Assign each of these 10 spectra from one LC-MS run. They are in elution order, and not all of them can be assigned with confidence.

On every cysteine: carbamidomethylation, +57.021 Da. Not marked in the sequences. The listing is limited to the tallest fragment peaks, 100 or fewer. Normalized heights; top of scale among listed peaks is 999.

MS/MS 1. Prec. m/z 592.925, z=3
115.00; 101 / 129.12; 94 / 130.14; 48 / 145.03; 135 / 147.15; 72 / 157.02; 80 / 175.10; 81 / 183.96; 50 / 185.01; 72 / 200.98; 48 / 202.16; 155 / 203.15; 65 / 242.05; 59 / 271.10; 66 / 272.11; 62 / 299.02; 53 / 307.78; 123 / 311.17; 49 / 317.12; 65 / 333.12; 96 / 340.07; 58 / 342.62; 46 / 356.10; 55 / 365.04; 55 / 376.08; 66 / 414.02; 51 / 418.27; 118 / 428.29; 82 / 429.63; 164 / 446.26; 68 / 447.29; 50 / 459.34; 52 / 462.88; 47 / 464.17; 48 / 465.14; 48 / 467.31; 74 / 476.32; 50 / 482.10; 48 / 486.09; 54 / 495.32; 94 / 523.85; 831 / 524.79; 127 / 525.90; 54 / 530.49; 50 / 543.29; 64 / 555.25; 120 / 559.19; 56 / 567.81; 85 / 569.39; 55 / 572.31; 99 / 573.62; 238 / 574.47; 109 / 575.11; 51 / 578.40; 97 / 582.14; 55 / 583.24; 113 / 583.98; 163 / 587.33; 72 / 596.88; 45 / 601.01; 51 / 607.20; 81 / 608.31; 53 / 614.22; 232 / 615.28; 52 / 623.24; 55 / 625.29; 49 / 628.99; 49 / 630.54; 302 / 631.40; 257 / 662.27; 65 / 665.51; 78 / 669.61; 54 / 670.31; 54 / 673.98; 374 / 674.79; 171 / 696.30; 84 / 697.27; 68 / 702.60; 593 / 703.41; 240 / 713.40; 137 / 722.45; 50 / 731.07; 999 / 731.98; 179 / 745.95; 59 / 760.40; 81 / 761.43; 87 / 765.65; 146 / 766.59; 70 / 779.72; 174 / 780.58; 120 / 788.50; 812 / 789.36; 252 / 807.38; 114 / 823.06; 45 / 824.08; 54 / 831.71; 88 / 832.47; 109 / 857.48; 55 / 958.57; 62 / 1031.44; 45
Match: GGSN[+0.9840]GGSNVGMEDGERPR
Confidence in the match: 0.80
Other contenders: GGSNGGSN[+0.9840]VGMEDGERPR (prob. 0.05); none of these (prob. 0.15)
Peak annotations under the best match:
b(2)+ 115.00
y(1)-H2O+ 157.02
y(1)+ 175.10
b(3)+ 202.16
b(4)+ 317.12
y(3)+ 428.29
y(8)++ 495.32
y(9)++ 523.85
y(16)+++ 555.25
y(5)+ or b(8)-H2O+ 614.22
y(11)++ 630.54
y(12)++ 673.98
y(13)++ 702.60
y(14)++ 731.07
y(15)++ 788.50
y(16)++ 831.71

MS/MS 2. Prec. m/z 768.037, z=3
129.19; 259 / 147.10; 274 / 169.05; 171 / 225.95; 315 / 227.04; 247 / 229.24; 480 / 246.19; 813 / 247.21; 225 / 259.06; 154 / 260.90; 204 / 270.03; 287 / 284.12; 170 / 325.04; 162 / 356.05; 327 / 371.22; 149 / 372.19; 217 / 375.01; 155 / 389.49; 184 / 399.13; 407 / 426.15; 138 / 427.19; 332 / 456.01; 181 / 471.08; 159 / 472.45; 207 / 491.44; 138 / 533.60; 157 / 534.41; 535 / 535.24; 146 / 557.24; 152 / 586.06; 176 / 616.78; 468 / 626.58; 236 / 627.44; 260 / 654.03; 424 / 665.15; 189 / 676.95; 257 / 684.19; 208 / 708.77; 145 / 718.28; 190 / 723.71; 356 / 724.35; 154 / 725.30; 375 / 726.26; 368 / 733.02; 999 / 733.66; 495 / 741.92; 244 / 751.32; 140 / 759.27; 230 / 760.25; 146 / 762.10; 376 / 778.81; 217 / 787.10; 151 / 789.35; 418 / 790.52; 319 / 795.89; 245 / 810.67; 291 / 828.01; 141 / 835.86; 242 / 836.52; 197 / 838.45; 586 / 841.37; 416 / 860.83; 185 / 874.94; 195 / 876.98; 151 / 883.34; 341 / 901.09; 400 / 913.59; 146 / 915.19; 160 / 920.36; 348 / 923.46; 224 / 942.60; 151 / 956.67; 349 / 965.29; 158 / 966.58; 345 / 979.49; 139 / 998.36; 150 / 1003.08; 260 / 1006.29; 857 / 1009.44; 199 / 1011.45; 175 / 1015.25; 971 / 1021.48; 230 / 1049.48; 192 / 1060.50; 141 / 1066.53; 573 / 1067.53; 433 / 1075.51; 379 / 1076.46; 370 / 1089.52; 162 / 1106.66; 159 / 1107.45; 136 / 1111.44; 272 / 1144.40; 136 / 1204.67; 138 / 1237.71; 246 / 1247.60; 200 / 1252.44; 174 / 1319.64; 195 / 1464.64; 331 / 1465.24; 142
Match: APEEQGLLPN[+0.9840]GEPSQHSSAPQK
Confidence in the match: 0.95
Other contenders: none close
Share of listed intensity explained: 21%
Bond coverage: 10 of 21
Residues whose order the peaks leave open: A1-P2, Q5-L7, G11-E12, P13-A19, P20-Q21
Peak annotations:
y(1)+ 147.10
b(2)+ 169.05
y(3)+ 372.19
y(4)-NH3+ 426.15
b(4)+ 427.19
y(13)++ 684.19
b(7)+ 725.30
y(14)++ 733.02
prec-H2O+++ 762.10
y(15)++ 789.35
b(8)+ 838.45
y(19)++ 1003.08
y(10)-NH3+ 1049.48
y(10)+ 1066.53
b(11)-H2O+ 1089.52
y(12)+ 1252.44
y(14)+ 1464.64

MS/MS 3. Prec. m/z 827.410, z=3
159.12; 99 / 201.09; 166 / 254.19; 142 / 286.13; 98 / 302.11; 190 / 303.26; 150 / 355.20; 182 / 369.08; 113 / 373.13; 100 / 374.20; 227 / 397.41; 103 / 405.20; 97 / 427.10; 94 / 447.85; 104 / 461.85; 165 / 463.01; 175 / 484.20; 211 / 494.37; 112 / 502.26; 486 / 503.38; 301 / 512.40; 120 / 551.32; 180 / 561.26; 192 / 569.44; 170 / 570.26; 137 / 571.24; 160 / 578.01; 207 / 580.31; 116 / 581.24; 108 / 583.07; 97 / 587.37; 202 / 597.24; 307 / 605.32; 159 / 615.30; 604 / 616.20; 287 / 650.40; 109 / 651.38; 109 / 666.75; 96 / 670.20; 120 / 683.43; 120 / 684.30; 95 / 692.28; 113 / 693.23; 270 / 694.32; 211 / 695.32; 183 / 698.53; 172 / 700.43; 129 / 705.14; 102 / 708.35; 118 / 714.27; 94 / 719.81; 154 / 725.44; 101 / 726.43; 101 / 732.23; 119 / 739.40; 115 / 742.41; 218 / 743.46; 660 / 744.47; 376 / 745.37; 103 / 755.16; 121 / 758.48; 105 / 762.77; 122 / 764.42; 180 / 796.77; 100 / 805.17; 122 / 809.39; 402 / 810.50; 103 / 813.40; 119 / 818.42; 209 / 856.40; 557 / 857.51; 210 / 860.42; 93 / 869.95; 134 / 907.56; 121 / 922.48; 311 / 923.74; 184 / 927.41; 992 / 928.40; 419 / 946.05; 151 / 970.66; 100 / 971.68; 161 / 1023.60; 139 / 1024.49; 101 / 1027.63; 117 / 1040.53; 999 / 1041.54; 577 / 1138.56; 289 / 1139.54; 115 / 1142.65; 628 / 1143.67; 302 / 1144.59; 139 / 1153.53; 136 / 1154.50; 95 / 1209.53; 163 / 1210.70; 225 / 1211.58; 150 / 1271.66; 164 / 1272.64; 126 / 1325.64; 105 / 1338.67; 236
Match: RPTPQDNLTDAEN[+0.9840]GNIQLQAQR
Confidence in the match: 0.95
Other contenders: none close
Share of listed intensity explained: 40%
Bond coverage: 16 of 21
Residues whose order the peaks leave open: R1-P2, P4-Q5, D6-N7, A20-R22
Peak annotations:
b(2)+ 254.19
y(2)-NH3+ 286.13
b(3)+ 355.20
y(3)+ 374.20
b(7)++ 405.20
b(8)++ 461.85
y(4)+ 502.26
b(9)++ 512.40
b(5)+ 580.31
b(11)++ 605.32
y(5)+ 615.30
y(5)+ iso1 616.20
y(6)-H2O+ 725.44
y(6)-NH3+ 726.43
y(6)+ 743.46
y(6)+ iso1 744.47
b(7)+ 809.39
b(7)+ iso1 810.50
y(7)+ 856.40
y(7)+ iso1 857.51
b(8)+ 922.48
y(8)+ 970.66
b(9)+ 1023.60
b(9)+ iso1 1024.49
y(9)+ 1027.63
b(10)+ 1138.56
b(10)+ iso1 1139.54
y(10)+ 1142.65
y(10)+ iso1 1143.67
b(21)++ or y(21)-H2O++ 1153.53
b(11)+ 1209.53
y(11)+ 1271.66
y(11)+ iso1 1272.64
b(12)+ 1338.67

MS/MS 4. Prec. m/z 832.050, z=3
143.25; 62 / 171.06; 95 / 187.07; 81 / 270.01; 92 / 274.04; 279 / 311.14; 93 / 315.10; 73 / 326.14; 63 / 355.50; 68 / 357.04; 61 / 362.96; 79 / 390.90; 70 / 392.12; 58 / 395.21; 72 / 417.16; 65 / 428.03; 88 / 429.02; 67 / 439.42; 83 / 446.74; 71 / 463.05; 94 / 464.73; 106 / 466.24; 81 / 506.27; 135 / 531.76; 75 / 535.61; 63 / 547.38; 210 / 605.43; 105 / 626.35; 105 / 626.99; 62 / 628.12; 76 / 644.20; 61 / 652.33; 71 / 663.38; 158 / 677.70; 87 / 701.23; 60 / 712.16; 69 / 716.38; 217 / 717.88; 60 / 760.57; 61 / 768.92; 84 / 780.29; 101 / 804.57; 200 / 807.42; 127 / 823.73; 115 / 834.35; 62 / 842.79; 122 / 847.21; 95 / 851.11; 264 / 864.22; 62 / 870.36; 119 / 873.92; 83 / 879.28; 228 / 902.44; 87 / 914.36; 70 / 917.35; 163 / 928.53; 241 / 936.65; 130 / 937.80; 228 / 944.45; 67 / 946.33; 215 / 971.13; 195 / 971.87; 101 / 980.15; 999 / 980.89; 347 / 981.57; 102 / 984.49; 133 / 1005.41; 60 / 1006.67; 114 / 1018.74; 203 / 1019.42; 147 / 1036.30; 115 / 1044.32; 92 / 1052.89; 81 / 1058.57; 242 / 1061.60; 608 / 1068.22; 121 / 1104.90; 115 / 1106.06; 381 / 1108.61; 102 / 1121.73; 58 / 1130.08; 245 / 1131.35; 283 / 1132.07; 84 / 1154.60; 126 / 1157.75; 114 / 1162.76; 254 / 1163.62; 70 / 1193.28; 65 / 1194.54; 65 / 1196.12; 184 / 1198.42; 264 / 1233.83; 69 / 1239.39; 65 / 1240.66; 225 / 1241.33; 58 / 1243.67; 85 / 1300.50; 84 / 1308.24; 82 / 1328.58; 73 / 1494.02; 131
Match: VADSYSN[+0.9840]GYREPPEPDGWAGGLR
Confidence in the match: 0.90
Other contenders: none close
Share of listed intensity explained: 29%
Bond coverage: 12 of 22
Residues whose order the peaks leave open: G8-Y9, R10-E11, P13-E14, P15-D16, G17-R23
Peak annotations:
a(2)+ 143.25
b(2)+ 171.06
y(9)++ 464.73
y(12)++ 626.35
y(7)+ 716.38
y(14)++ 768.92
y(16)++ 879.28
y(9)+ 928.53
y(17)++ 936.65
y(18)-H2O++ 971.13
y(18)++ 980.15
y(19)++ 1061.60
y(20)++ 1104.90
y(11)+ 1154.60
y(21)++ 1162.76
y(22)++ 1198.42
b(11)+ 1243.67

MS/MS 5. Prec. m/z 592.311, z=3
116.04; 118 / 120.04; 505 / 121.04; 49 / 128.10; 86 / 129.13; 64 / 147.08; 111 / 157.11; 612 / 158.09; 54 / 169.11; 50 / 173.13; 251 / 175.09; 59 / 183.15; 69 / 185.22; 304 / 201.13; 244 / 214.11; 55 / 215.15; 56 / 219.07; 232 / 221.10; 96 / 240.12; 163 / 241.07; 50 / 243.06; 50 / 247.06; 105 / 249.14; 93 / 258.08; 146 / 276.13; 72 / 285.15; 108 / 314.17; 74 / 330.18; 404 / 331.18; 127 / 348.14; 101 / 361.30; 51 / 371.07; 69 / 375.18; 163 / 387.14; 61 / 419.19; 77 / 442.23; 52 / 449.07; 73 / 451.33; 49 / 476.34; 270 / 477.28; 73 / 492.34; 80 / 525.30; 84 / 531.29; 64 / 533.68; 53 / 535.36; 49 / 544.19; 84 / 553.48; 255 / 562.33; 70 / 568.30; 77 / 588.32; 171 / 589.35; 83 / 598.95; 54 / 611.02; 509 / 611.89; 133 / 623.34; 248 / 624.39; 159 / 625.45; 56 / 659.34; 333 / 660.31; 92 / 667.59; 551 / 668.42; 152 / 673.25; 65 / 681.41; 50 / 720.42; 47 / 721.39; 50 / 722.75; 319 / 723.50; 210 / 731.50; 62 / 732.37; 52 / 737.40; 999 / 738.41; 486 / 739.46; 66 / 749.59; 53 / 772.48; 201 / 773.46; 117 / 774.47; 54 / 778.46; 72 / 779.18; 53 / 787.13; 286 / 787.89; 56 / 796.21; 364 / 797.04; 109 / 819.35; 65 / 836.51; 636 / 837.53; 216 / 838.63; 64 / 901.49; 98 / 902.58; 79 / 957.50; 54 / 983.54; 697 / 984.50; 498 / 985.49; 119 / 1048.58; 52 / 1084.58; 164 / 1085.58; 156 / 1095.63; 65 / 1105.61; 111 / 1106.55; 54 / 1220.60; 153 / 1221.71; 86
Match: ALEQLN[+0.9840]GFELAGRPMK
Confidence in the match: 0.90
Other contenders: none close
Share of listed intensity explained: 37%
Bond coverage: 14 of 15
Residues whose order the peaks leave open: A1-L2
Peak annotations:
F immonium 120.04
y(1)+ 147.08
a(2)+ 157.11
b(2)+ 185.22
b(3)+ 314.17
y(6)++ 330.18
y(3)+ 375.18
b(4)+ 442.23
y(8)++ 451.33
y(4)+ 531.29
y(10)++ 553.48
y(5)+ 588.32
y(5)+ iso1 589.35
y(11)++ 611.02
y(6)+ 659.34
y(6)+ iso1 660.31
y(12)++ 667.59
y(13)++ 731.50
b(14)++ 749.59
y(7)+ 772.48
y(7)+ iso1 773.46
y(14)-H2O++ 787.13
y(14)++ 796.21
y(8)+ 901.49
y(9)+ 1048.58
y(10)+ 1105.61
y(10)+ iso1 1106.55
y(11)+ 1220.60
y(11)+ iso1 1221.71

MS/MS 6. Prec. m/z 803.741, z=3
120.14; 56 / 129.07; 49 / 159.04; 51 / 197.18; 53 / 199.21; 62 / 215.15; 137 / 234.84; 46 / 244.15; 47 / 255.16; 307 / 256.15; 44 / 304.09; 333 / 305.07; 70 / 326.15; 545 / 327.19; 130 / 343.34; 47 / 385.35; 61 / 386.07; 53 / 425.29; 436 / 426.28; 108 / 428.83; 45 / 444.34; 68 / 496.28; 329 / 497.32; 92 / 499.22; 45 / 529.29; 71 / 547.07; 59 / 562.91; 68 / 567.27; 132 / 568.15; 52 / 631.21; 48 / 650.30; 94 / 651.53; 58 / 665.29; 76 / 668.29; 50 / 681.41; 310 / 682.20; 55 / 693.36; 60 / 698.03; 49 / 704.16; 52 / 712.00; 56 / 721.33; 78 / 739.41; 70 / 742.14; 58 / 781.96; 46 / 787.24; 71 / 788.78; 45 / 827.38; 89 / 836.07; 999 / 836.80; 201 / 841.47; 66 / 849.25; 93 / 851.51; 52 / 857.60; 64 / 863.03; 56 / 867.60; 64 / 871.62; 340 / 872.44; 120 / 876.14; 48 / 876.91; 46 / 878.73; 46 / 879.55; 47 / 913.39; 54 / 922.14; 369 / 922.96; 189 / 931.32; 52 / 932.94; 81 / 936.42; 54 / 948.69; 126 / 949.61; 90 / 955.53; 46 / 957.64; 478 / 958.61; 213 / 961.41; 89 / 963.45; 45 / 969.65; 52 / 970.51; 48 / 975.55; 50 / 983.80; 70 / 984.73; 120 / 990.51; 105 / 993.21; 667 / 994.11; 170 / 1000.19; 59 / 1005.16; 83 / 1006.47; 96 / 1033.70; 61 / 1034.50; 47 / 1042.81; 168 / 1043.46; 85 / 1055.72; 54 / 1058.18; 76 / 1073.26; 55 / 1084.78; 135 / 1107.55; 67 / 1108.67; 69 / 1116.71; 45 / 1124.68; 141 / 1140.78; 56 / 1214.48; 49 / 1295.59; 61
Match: [+27.9949]-LLAVAATAPPDAPNREEVFDER
Confidence in the match: 0.90
Other contenders: none close
Share of listed intensity explained: 52%
Bond coverage: 10 of 21
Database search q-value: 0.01
Residues whose order the peaks leave open: L1-L2, P9-D11, A12-E17, V18-D20, E21-R22
Peak annotations:
F immonium 120.14
b(2)+ 255.16
y(2)+ 304.09
b(3)+ 326.15
b(4)+ 425.29
b(4)+ iso1 426.28
b(5)+ 496.28
b(5)+ iso1 497.32
b(6)+ 567.27
b(6)+ iso1 568.15
b(7)-H2O+ 650.30
y(5)+ 665.29
b(7)+ 668.29
y(11)++ 681.41
b(8)+ 739.41
y(14)-NH3++ or y(14)-H2O++ 827.38
y(14)++ 836.07
y(15)++ 871.62
y(16)++ 922.14
y(17)++ 957.64
y(18)++ 993.21
y(19)++ 1042.81

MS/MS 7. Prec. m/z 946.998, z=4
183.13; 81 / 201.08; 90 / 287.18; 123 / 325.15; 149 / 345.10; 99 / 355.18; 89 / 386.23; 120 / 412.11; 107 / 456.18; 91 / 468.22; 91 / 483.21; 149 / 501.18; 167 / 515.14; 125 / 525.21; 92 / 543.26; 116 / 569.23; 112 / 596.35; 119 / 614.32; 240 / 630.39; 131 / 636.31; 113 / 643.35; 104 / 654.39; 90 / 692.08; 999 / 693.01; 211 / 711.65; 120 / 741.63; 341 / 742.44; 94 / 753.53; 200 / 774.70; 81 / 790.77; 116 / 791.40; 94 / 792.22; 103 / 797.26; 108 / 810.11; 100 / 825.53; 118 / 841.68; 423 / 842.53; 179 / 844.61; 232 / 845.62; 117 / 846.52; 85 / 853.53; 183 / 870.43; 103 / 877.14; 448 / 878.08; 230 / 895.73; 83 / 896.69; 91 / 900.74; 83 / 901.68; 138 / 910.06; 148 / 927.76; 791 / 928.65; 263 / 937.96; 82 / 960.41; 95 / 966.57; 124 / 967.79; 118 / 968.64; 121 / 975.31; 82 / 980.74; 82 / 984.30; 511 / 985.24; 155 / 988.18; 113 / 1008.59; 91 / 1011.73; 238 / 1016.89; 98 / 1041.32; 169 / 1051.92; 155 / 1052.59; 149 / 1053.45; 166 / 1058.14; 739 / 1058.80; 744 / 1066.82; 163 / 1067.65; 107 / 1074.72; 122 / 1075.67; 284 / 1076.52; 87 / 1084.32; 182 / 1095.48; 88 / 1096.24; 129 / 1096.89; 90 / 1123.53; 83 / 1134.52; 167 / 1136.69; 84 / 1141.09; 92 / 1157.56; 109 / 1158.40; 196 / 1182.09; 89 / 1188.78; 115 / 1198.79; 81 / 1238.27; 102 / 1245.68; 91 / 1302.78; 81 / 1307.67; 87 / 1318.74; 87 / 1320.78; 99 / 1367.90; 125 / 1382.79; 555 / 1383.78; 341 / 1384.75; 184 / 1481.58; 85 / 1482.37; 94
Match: VGSAADIPINISETDLSLLTATVVPPSGREEPCLLK and a sodium ion in place of a proton (+21.982 Da), position not fixed by the fragments
Confidence in the match: 0.90
Other contenders: none close
Peak annotations:
b(5)+ 386.23
b(6)-H2O+ 483.21
b(6)+ 501.18
b(7)-H2O+ 596.35
b(7)+ 614.32
y(5)+ 630.39
y(12)++ 692.08
y(13)++ 741.63
y(15)++ 841.68
y(7)-H2O+ 870.43
y(16)++ 877.14
b(18)++ 910.06
y(17)++ 927.76
b(19)++ 966.57
y(18)++ 984.30
b(21)++ 1052.59
y(29)+++ 1058.14
y(20)++ 1084.32
y(10)+ 1188.78
y(25)++ 1367.90
y(12)+ 1382.79
y(12)+ iso1 1383.78
y(27)++ or y(13)+ 1481.58

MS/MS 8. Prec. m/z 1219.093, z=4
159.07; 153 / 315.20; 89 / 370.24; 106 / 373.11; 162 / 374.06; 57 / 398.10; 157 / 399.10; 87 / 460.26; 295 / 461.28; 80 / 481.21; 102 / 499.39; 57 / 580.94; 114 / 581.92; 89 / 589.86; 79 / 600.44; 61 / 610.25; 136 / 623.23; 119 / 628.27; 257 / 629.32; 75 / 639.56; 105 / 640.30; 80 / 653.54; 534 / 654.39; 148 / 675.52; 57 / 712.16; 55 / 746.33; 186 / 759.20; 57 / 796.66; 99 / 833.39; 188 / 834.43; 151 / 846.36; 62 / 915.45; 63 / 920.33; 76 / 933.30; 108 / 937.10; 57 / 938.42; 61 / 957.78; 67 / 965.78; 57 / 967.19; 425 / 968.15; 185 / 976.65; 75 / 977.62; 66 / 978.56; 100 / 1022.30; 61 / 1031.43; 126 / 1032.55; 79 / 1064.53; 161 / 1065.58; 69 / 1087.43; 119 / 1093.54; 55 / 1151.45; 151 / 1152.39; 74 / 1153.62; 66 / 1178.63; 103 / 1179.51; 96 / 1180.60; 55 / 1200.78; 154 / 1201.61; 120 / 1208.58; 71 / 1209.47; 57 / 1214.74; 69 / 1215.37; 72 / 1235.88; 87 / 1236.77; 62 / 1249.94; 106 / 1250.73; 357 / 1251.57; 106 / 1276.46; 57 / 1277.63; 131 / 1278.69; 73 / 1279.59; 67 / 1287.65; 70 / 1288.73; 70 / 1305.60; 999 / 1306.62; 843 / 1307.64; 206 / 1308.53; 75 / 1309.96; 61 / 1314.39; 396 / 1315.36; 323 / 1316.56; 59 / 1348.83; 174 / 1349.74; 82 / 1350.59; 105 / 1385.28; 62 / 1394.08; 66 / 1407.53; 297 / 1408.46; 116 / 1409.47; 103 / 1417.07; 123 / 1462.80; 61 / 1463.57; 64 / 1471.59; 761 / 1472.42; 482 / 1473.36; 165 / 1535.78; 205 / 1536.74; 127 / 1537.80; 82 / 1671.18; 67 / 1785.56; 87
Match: not identified

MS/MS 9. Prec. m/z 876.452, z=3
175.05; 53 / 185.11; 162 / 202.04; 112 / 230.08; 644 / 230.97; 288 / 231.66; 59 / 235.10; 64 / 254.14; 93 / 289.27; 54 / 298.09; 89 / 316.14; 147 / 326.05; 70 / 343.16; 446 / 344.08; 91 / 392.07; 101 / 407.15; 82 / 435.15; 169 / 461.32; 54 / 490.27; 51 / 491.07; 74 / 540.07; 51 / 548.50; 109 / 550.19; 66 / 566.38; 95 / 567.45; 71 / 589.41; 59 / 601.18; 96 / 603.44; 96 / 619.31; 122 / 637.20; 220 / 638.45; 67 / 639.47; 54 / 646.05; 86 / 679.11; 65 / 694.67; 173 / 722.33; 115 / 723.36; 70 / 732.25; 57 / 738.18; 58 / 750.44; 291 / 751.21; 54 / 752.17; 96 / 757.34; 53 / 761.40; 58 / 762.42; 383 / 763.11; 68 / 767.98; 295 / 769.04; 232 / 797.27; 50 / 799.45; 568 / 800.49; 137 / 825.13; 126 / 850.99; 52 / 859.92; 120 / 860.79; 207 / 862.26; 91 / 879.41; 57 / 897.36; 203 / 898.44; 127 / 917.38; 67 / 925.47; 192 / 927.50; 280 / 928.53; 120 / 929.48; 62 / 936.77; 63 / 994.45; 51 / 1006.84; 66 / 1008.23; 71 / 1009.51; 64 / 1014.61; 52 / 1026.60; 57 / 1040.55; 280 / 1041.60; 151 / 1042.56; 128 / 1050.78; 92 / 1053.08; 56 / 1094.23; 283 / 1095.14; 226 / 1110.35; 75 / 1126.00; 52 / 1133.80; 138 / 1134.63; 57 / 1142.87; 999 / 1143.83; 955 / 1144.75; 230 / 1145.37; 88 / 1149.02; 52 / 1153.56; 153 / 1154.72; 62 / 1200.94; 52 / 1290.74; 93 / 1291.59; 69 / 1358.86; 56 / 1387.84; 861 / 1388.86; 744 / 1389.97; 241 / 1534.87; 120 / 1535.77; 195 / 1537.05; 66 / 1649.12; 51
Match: N[+0.9840]DIPSSYMALFPHLLQPVLWER
Confidence in the match: 0.70
Other contenders: NDIPSSYMALFPHLLQPVLWER picked at isotope +1 (prob. 0.10); none of these (prob. 0.20)
Peak annotations under the best match:
y(1)+ 175.05
a(3)+ 316.14
b(3)-H2O+ 326.05
y(3)+ 490.27
y(4)+ 603.44
y(10)++ 646.05
y(11)++ 694.67
y(19)+++ 762.42
y(12)++ 767.98
y(6)+ 799.45
y(6)+ iso1 800.49
y(14)++ 859.92
y(15)++ 925.47
y(7)+ 927.50
y(7)+ iso1 928.53
y(8)+ 1040.55
y(8)+ iso1 1041.60
y(17)++ 1050.78
y(18)++ 1094.23
y(19)-H2O++ 1133.80
y(19)++ 1142.87
y(9)+ or b(20)-H2O++ 1153.56
y(10)+ 1290.74
y(10)+ iso1 1291.59
y(11)+ 1387.84
y(11)+ iso1 1388.86
y(12)+ 1534.87

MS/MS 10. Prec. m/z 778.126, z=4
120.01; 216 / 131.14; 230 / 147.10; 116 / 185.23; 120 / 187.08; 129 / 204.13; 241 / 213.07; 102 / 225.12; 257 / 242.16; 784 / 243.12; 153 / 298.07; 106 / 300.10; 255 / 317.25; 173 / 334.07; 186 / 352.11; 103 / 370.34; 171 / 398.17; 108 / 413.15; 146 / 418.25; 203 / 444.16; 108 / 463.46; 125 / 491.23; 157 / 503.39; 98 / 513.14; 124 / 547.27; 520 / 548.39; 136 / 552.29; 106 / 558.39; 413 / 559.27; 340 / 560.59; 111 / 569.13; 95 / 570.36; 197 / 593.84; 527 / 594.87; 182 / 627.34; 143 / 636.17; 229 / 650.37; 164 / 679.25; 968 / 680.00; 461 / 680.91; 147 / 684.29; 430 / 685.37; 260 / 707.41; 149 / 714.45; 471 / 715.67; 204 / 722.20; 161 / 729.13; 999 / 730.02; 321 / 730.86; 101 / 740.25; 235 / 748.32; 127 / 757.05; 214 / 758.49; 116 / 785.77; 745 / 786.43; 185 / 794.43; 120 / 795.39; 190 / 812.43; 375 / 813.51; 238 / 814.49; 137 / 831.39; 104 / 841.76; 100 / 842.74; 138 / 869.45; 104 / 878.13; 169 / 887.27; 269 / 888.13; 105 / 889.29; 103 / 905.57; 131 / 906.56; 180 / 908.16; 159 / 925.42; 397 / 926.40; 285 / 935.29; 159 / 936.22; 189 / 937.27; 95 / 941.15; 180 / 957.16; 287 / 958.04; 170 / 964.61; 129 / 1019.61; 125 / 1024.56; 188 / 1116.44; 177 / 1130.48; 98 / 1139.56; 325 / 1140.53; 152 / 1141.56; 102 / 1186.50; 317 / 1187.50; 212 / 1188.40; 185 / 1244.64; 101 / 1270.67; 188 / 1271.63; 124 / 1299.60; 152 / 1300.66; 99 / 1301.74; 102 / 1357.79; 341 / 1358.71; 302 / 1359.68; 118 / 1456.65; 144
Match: [+27.9949]-GIQAKTVAEVDSESLPSSSKMHGM[+15.9949]SFDVK
Confidence in the match: 0.35
Other contenders: [+27.9949]-GIQAKTVAEVDSESLPSSSKM[+15.9949]HGMSFDVK (prob. 0.10); none of these (prob. 0.55)
Peak annotations under the best match:
F immonium 120.01
y(1)+ 147.10
b(4)+ 398.17
y(4)-NH3+ 491.23
b(6)+ 627.34
b(13)++ 679.25
y(13)++ or y(20)+++ 729.13
b(25)++ 1301.74
y(13)+ 1456.65

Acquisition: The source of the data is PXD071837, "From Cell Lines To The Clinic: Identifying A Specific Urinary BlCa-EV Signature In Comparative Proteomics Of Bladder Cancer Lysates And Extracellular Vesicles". Taxon: Homo sapiens. Proteins were proteolysed with trypsin. Instrument and fragmentation method: Orbitrap Eclipse, HCD. Fragment m/z values are accurate only to about 0.5.